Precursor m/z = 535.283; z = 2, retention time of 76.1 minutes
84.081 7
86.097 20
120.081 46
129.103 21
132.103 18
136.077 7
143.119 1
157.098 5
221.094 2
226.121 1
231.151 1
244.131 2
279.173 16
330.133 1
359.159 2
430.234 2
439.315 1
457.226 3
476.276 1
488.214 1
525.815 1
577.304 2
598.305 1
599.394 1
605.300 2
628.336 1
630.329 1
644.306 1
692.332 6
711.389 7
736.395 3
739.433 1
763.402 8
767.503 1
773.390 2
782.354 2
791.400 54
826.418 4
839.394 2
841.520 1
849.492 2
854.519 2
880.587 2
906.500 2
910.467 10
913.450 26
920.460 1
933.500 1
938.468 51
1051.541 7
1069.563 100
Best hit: YGIKDDVFL
Match probability: 99%
Other contenders: none
Modified residues: none | Calculated monoisotopic mass: 1068.5492 Da | Bond coverage: 7 of 8 | Measured neutral mass: 1068.551 Da | Stretches of unproven order: K4-D5
Peak labels: y1 at 132.103 | y2 at 279.173 | y6 at 736.395 | y8 at 906.500 | b2 at 221.094 | b5 at 577.304 | b6 at 692.332 | b7 at 791.400 | b8 at 938.468 | b7-H2O at 773.390 | b8-H2O at 920.460 | a7 at 763.402 | precursor at 1069.563 | internal DDV at 330.133 | imm K-NH3 at 84.081 | imm L/I at 86.097 | imm F at 120.081 | imm Y at 136.077
Probably co-isolated: GVSDERFFL (2+), giving b2 at 157.098 | b3 at 244.131 | b4 at 359.159 | b6 at 644.306 | y5 at 711.389 | y6 at 826.418 | y7 at 913.450

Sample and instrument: Biological source: Homo sapiens. The sample: run type: fraction series; strain: SK-N-MC expressing HLA-A*02:01; material: cells; health: Ewing sarcoma; treatment: untreated; extract: HLA class I peptides (bb7.2 immunoprecipitation); fraction: 8. Protease treatment was omitted before the peptides were measured. Acquired on Orbitrap Fusion.